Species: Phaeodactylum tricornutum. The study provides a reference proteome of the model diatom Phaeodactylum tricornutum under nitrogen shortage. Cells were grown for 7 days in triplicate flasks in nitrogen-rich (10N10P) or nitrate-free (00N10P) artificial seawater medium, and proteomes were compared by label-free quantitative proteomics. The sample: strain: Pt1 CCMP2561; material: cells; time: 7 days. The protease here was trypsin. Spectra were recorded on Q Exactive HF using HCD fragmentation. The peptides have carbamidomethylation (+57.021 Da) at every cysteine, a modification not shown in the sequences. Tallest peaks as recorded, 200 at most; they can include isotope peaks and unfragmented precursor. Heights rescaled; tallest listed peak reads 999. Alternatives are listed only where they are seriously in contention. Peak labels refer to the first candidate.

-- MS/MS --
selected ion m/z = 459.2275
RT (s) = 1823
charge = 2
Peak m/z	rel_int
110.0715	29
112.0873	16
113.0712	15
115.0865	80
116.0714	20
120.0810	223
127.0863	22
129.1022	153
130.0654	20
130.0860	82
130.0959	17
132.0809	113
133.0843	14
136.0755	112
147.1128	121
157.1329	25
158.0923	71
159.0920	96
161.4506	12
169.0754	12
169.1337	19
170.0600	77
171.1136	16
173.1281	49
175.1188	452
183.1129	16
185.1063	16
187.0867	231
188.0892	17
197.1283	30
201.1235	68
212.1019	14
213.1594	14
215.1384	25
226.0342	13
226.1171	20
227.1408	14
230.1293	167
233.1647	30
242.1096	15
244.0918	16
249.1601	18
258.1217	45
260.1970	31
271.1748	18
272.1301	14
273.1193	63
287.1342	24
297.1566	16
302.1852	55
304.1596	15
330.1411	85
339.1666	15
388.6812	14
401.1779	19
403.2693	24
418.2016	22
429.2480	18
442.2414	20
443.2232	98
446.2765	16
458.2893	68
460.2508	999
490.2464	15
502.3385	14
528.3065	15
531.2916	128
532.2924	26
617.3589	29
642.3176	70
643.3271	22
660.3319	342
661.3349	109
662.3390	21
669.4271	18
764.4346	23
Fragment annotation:
175.1188	y1 +R
304.1596	y2 +E
418.2016	y3 +N
531.2916	y4 +L
660.3319	y5 +E
258.1217	b2 +AW
158.0923	y1-NH3
287.1342	y2-NH3
401.1779	y3-NH3
642.3176	y5-H2O
230.1293	a2
112.0873	imm R-NH3
159.0920	imm W
532.2924	y4 isotope
661.3349	y5 isotope
662.3390	y5 2nd isotope
Candidate: AWELNER, probability 98%
Elemental formula: C40H60N12O13
Monoisotopic mass: 916.4403 Da
Error: +0.2 ppm
Intensity explained: 32%
Backbone bonds with an ion: 5 of 6
Source protein: Phosphoglycerate mutase (PGAM_6, B7FU06)
Protein positions: 110-116
Taxon: Phaeodactylum tricornutum
Residues the ladder does not order: A1-W2